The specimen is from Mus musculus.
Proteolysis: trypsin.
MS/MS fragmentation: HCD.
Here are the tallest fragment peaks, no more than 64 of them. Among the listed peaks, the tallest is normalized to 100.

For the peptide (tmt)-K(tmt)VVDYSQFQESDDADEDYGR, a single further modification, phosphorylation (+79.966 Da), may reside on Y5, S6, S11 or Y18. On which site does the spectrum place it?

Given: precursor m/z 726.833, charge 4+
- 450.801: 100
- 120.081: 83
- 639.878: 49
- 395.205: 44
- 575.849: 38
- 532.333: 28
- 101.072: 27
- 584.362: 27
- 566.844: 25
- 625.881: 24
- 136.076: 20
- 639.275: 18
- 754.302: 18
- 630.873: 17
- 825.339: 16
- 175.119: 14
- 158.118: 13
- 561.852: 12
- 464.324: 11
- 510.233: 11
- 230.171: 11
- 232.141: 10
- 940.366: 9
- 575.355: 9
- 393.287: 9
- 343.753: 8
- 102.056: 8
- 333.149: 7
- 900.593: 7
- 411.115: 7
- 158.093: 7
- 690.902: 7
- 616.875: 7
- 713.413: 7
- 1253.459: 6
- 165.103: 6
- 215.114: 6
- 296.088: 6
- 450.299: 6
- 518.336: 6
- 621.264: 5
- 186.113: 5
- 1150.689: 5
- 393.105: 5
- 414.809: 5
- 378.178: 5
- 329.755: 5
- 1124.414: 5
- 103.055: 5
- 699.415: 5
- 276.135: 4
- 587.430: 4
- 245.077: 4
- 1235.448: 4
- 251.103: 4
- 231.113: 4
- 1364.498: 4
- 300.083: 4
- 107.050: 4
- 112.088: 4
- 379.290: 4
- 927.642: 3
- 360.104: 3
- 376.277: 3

Looking at b6++ at 575.849, b7++ at 639.878 and b8++ at 713.413, the match is with S11, not with S6. Supporting ion data: b5++ at 532.333, b6++ at 575.849 and b7++ at 639.878. Fit: S11, not Y5. y3 at 395.205, y5 at 639.275 and y6 at 754.302 will fit S11 but will not fit Y18. S11 is the site: (tmt)-K(tmt)VVDYSQFQES(ph)DDADEDYGR.

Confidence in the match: high, 99%
Fragment assignments:
| m/z | ion |
|---|---|
| 175.119 | y1 |
| 232.141 | y2 |
| 395.205 | y3 |
| 510.233 | y4 |
| 639.275 | y5 |
| 754.302 | y6 |
| 825.339 | y7 |
| 940.366 | y8 |
| 587.430 | b1 |
| 343.753 | b2++ |
| 393.287 | b3++ |
| 900.593 | b4 |
| 450.801 | b4++ |
| 532.333 | b5++ |
| 1150.689 | b6 |
| 575.849 | b6++ |
| 639.878 | b7++ |
| 713.413 | b8++ |
| 158.093 | y1-NH3 |
| 215.114 | y2-NH3 |
| 378.178 | y3-NH3 |
| 621.264 | y5-H2O |
| 1124.414 | y10-H3PO4 |
| 1253.459 | y11-H3PO4 |
| 566.844 | b6-H2O++ |
| 630.873 | b7-H2O++ |
| 245.077 | int(DE) |
| 251.103 | int(YS) |
| 276.135 | int(QF) |
| 360.104 | int(DED) |
| 101.072 | immonium Q |
| 102.056 | immonium E |
| 112.088 | immonium R-NH3 |
| 120.081 | immonium F |
| 136.076 | immonium Y |
| 230.171 | cleaved tag |